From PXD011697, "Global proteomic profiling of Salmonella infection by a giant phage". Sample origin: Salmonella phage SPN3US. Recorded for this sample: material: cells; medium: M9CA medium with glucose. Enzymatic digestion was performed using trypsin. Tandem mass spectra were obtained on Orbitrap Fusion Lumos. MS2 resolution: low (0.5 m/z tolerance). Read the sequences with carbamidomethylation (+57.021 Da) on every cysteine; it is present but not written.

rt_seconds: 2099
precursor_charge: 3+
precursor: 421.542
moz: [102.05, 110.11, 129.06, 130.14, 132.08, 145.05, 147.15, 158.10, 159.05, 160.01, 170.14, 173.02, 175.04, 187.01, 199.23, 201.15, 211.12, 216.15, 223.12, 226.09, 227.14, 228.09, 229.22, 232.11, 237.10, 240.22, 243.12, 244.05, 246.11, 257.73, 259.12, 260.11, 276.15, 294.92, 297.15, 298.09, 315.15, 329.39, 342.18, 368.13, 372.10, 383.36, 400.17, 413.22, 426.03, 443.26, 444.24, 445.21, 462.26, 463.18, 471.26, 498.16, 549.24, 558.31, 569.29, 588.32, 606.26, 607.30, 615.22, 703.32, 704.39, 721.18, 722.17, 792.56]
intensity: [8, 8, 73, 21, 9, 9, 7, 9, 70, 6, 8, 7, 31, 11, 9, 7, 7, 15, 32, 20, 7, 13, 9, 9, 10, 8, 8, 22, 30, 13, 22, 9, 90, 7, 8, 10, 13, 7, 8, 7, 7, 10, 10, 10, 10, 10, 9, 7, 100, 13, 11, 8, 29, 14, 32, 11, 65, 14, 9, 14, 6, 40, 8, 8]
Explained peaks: {"462.26": "y(3)", "276.15": "y(2)", "159.05": "immonium W", "606.26": "y(5)", "721.18": "y(6)", "175.04": "y(1)", "549.24": "y(4)", "259.12": "y(2)-NH3", "607.30": "y(5)+i", "703.32": "y(6)-H2O", "228.09": "b(2)", "463.18": "y(3)+i", "471.26": "b(4)", "443.26": "a(4)", "158.10": "y(1)-NH3", "342.18": "b(3)", "722.17": "y(6)+i", "211.12": "b(2)-NH3", "329.39": "b(6)^2", "704.39": "y(6)-H2O+i"}
First choice: VKNEADGSWTR - 99%
PTMs: none
Calculated mass: 1261.6051 Da
Backbone bonds with an ion: 9 of 10
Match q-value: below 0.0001
Protein: Putative major capsid protein (SPN3US_0075, G5DEG8)
Measured neutral mass: 1261.604 Da